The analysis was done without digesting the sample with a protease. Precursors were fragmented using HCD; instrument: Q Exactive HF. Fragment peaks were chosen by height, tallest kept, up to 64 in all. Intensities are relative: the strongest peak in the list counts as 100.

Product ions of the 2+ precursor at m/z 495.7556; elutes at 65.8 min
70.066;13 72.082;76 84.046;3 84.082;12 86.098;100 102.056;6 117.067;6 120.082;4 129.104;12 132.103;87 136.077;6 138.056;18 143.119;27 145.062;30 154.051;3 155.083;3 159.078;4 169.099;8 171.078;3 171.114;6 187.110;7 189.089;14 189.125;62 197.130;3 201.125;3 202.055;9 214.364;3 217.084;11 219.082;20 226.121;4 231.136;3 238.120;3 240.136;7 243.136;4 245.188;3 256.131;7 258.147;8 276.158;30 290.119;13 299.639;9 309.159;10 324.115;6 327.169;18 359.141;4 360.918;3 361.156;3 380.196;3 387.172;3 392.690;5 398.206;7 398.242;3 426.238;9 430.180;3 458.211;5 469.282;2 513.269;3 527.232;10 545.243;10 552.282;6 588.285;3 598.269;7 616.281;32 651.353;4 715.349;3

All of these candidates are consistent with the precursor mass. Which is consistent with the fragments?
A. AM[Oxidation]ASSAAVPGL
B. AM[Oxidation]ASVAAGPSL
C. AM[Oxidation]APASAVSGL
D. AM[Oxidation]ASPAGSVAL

C, AM[Oxidation]APASAVSGL.

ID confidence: 99%
Fragment ions: 132.10 (y(1) +L), 189.13 (y(2) +G), 276.16 (y(3) +S), 219.08 (b(2) +AM[Oxidation]), 290.12 (b(3) +A), 387.17 (b(4) +P), 458.21 (b(5) +A), 545.24 (b(6) +S), 616.28 (b(7) +A), 715.35 (b(8) +V), 171.11 (y(2)-H2O), 258.15 (y(3)-H2O), 155.08 (b(2)-CH4SO), 226.12 (b(3)-CH4SO), 527.23 (b(6)-H2O), 552.28 (b(7)-CH4SO), 598.27 (b(7)-H2O), 651.35 (b(8)-CH4SO), 588.29 (a(7)), 117.07 (internal SG-CO), 145.06 (internal SG), 159.08 (internal AS), 169.10 (internal AP), 187.11 (internal VS), 238.12 (internal PAS-H2O), 240.14 (internal APA), 256.13 (internal PAS), 327.17 (internal APAS), 426.24 (internal PASAV), 513.27 (internal PASAVS), 70.07 (immonium P), 72.08 (immonium V), 86.10 (immonium L/I)